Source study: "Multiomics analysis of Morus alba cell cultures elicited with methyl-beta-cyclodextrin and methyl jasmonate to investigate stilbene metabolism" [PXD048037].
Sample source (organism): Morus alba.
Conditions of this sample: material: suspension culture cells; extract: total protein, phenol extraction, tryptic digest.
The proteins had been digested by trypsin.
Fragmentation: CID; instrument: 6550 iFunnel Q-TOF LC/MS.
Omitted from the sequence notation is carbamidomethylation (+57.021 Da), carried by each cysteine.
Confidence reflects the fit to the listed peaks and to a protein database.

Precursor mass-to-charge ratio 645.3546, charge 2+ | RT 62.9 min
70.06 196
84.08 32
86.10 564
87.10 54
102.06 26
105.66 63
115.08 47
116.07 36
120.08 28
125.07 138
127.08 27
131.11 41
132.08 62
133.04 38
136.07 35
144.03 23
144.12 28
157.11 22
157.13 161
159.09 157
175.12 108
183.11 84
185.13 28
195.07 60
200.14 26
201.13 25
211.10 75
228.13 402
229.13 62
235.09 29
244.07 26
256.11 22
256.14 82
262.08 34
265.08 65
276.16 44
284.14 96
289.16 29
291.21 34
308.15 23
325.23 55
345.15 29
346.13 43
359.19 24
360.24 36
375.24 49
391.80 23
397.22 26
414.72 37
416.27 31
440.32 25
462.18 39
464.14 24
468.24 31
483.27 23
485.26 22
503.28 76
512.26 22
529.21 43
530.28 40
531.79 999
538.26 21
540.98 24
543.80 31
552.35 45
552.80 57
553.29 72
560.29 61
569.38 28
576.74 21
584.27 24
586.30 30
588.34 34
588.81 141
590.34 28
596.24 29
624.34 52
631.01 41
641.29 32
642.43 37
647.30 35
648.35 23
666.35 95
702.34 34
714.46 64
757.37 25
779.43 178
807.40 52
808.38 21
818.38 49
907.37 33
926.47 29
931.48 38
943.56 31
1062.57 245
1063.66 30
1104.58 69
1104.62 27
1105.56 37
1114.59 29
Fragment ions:
175.12,y1
276.16,y2
375.24,y3
503.28,y4
666.35,y5
779.43,y6
483.27,y7^2+
1062.57,y8
531.79,y8^2+
588.81,y9^2+
228.13,b2
624.34,b5
157.11,y1-H2O
648.35,y5-H2O
308.15,b3-NH3
200.14,a2
284.14,internal PW
70.06,imm(P)
86.10,imm(L/I)
136.07,imm(Y)
159.09,imm(W)
87.10,imm(L/I) M+1
Rank 1: INPWIYQVTR
Confidence in the match: very strong, 99%
Modifications: none
Calculated mass: 1288.6928 Da
Matched intensity: 53%
Source protein: Lysosomal alpha-mannosidase (L484_008686, W9R0K3)
Location: 570-579
Observed mass: 1288.695 Da